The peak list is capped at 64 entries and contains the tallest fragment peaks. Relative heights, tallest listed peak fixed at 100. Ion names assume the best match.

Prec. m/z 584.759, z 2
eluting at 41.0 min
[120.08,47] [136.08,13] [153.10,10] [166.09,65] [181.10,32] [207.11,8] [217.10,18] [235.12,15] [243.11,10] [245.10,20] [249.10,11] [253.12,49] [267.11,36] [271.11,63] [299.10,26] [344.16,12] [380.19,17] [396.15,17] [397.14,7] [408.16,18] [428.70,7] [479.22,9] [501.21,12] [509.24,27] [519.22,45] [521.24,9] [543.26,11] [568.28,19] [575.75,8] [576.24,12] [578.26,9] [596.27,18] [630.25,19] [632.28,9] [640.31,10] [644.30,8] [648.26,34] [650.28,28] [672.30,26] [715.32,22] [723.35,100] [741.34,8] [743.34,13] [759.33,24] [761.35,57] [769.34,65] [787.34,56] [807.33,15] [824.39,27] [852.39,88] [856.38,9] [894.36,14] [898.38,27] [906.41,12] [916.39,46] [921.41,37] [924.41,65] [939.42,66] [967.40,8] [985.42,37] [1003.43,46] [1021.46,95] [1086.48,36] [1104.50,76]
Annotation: 166.09: y1, 253.12: y2, 519.22: y4, 648.26: y5, 761.35: y6, 924.41: y7, 1021.46: y8, 245.10: b2, 408.16: b3, 521.24: b4, 650.28: b5, 787.34: b6, 916.39: b7, 501.21: y4-H2O, 630.25: y5-H2O, 743.34: y6-H2O, 906.41: y7-H2O, 181.10: b2-CH4SO, 344.16: b3-CH4SO, 632.28: b5-H2O, 723.35: b6-CH4SO, 852.39: b7-CH4SO, 898.38: b7-H2O, 939.42: b8-CH4SO, 217.10: a2, 575.75: prec-H2O^2, 576.24: prec-NH3^2, 249.10: int EH-H2O, 267.11: int EH, 380.19: int LEH, 396.15: int EHE, 509.24: int LEHE, 543.26: int YLEH, 640.31: int PYLEH, 136.08: imm. Y
Call: M[+15.9949]PYLEHESF (confident, 99%)
PTMs: oxidation on M1; Chemical formula: C53H73N11O17S; Calculated monoisotopic mass: 1167.4907 Da; Cleavages seen: 8 of 8; Source protein: Cell division cycle 7-related protein kinase (CDC7, O00311); Location: 134-142; Taxon: Homo sapiens; Neutral mass: 1167.503 Da; Residues the ladder does not order: none

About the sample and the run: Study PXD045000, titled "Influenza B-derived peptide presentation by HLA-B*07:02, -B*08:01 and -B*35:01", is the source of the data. Organism(s): Homo sapiens. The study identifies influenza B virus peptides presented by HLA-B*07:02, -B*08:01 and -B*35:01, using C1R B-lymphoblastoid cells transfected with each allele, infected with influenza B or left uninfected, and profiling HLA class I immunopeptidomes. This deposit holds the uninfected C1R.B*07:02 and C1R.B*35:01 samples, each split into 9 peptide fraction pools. Experimental condition: strain: C1R.B*35:01; material: B-lymphoblastoid cells; genotype: transfected with HLA-B*35:01; treatment: uninfected; extract: HLA class I peptides immunopurified with W6/32 antibody; fraction: pool 2. Measurement was carried out with no protease digestion. Spectra from Q Exactive.